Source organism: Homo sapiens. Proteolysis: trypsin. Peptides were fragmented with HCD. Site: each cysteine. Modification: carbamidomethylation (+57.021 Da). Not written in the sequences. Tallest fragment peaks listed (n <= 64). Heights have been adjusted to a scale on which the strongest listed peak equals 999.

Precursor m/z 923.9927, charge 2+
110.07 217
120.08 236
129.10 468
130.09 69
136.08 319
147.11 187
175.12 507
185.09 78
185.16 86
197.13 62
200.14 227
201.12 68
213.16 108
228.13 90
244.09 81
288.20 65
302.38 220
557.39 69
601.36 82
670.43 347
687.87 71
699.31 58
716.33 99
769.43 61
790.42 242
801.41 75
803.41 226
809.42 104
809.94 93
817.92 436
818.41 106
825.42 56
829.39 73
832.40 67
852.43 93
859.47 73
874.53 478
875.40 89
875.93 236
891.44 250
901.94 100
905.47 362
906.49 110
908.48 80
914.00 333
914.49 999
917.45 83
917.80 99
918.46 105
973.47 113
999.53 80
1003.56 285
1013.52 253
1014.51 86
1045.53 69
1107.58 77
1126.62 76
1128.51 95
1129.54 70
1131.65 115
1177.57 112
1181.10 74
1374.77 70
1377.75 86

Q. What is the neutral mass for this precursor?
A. 1845.971 Da, the result of (m/z minus 1.00728) times 2.

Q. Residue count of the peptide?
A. 16 residues long.

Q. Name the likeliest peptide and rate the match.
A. VLMENEKEGFPITALR
Confidence: 0.99

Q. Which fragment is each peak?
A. 120.08 = F immonium; 175.12 = y1; 185.16 = a2; 213.16 = b2; 288.20 = y2; 670.43 = y6; 687.87 = y12^2; 699.31 = b6-NH3; 716.33 = b6; 817.92 = y14^2; 874.53 = y8; 973.47 = b8; 1003.56 = y9; 1131.65 = y10; 1177.57 = b10

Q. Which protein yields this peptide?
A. Cyclin-dependent kinase 9 (CDK9, P50750), residues 50 to 65.

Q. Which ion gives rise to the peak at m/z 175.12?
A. The peak at m/z 175.12 is y1: the last residue (R), charge 1+.

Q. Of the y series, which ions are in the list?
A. y1, y2, y6, y8, y9, y10, y12 and y14.

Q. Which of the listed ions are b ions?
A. b2, b6, b8 and b10.